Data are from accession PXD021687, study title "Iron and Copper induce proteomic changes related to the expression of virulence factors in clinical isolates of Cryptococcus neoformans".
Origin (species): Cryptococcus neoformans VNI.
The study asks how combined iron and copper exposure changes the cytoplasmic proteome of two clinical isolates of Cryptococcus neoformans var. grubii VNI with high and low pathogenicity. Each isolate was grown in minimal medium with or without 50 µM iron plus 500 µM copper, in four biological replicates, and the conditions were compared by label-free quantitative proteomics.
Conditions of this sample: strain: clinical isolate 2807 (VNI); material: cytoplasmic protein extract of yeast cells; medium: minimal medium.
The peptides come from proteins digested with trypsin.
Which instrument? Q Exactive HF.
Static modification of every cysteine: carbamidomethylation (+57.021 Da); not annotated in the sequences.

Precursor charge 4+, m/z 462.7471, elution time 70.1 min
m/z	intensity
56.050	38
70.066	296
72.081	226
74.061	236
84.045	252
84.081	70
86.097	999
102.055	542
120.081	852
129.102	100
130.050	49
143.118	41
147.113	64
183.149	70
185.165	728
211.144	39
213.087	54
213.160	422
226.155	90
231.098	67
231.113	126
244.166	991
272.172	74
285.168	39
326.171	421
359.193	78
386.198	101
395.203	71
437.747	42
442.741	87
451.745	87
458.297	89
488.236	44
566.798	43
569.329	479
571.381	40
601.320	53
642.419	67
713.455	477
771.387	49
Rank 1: AAHHAISTLFTEPIDPK (0.99)
PTMs: none; Calculated mass: 1846.9577 Da; Precursor mass error: +0.8 ppm; Intensity explained: 72%; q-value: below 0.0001; From protein: Calnexin (CNE1, J9VLH0); Protein positions: 95-111; Organism: Cryptococcus neoformans; Neutral mass: 1846.959 Da
Assigned peaks: 86.10 -> immonium L/I, 244.17 -> y2, 120.08 -> immonium F, 102.06 -> immonium E, 569.33 -> y5, 326.17 -> int. PID, 70.07 -> immonium P, 84.05 -> immonium E-H2O, 74.06 -> y1++, 386.20 -> b8-H2O++, 129.10 -> y1-H2O, 226.16 -> y2-H2O, 451.75 -> b9++, 442.74 -> b9-H2O++, 359.19 -> y3, 395.20 -> b8++, 183.15 -> int. PI-CO, 84.08 -> immonium K-NH3, 231.10 -> int. TE, 147.11 -> y1, 213.09 -> int. DP, 601.32 -> b6, 771.39 -> b8-H2O, 488.24 -> b5, 566.80 -> b11-H2O++, 211.14 -> int. PI, 285.17 -> y5++